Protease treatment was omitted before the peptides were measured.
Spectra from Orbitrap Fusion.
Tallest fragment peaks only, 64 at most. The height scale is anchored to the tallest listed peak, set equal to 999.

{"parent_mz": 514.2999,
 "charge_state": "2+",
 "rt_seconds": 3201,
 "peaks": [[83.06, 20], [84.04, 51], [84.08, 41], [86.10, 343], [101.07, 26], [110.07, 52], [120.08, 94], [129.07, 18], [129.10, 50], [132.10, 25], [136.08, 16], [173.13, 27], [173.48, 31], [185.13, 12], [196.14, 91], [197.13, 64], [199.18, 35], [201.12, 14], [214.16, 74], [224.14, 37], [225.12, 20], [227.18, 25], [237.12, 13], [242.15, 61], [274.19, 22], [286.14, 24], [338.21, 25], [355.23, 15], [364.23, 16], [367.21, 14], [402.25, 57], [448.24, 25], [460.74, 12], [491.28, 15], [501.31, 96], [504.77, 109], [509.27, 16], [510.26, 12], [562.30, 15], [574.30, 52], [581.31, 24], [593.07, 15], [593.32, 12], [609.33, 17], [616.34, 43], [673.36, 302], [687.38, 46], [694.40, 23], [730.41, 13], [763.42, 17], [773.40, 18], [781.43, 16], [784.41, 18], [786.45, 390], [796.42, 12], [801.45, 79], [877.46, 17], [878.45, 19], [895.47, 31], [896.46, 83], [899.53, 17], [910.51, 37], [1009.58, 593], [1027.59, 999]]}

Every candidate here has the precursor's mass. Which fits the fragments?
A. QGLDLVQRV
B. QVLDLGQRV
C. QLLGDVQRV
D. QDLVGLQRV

C, QLLGDVQRV. Matched b and y ions stand at 5 for A, 5 for B, 10 for C and 4 for D.

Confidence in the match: 99%
Explained peaks: {"84.04": "Q-NH3 immonium", "86.10": "L/I immonium", "101.07": "a1", "214.16": "a2", "224.14": "b2-H2O", "225.12": "b2-NH3", "242.15": "b2", "274.19": "y2", "286.14": "internal LGD", "338.21": "b3-NH3", "355.23": "b3", "402.25": "y3", "501.31": "y4", "509.27": "b5-H2O", "510.26": "b5-NH3", "609.33": "b6-NH3", "616.34": "y5", "673.36": "y6", "786.45": "y7", "899.53": "y8", "910.51": "b8", "1027.59": "p"}